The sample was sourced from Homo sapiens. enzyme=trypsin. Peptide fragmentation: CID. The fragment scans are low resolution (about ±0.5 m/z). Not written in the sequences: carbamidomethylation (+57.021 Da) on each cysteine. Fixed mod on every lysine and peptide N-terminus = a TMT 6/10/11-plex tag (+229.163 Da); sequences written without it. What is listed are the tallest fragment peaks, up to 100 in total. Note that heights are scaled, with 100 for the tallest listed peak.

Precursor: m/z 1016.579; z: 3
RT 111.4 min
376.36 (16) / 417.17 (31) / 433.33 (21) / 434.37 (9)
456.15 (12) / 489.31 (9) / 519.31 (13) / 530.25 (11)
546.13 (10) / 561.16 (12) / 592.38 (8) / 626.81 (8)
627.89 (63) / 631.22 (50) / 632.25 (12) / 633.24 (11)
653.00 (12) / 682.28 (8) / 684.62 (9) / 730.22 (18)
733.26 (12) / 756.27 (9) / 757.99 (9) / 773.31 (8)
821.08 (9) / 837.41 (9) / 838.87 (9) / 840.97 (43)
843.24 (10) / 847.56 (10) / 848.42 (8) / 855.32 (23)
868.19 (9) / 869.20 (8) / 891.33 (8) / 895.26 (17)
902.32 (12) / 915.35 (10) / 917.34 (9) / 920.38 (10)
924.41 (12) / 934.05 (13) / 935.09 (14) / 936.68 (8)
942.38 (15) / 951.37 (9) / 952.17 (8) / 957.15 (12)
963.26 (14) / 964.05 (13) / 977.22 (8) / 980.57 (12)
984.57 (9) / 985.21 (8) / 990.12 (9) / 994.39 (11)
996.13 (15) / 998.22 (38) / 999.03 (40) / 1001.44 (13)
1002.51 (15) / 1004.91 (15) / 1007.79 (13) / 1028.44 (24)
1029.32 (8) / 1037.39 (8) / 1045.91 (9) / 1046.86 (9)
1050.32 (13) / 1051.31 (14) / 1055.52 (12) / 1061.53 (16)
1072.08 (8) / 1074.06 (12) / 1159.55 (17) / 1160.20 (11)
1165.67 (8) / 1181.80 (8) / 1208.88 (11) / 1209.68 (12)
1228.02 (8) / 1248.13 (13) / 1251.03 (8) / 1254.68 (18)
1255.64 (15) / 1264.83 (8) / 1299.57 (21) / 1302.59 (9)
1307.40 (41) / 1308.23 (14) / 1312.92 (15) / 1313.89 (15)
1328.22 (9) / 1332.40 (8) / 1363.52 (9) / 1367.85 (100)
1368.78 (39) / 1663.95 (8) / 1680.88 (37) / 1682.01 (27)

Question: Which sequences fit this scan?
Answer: LALNDVSLQALPGDVGNLANLVTLELR [almost certain]

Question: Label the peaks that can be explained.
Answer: 1367.85 b11+ | 627.89 b10++ | 631.22 y5+ | 840.97 y16++ | 1307.40 b24-H2O++ | 1368.78 b11+ isotope | 1680.88 y16+ | 417.17 y3+ | 1682.01 y16+ isotope | 1028.44 y9+ | 855.32 b6+ | 1254.68 b10+ | 730.22 y6+ | 1159.55 b21++ | 942.38 b7+ | 632.25 y5+ isotope | 1055.52 b8+ | 530.25 y4+ | 756.27 b5+ | 1045.91 b19++ | 837.41 b6-H2O+ | 1165.67 b9-H2O+ | 1029.32 y9+ isotope

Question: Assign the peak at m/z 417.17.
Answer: You are looking at y3+ at m/z 417.17, which corresponds to the last 3 residues (ELR), charge 1+.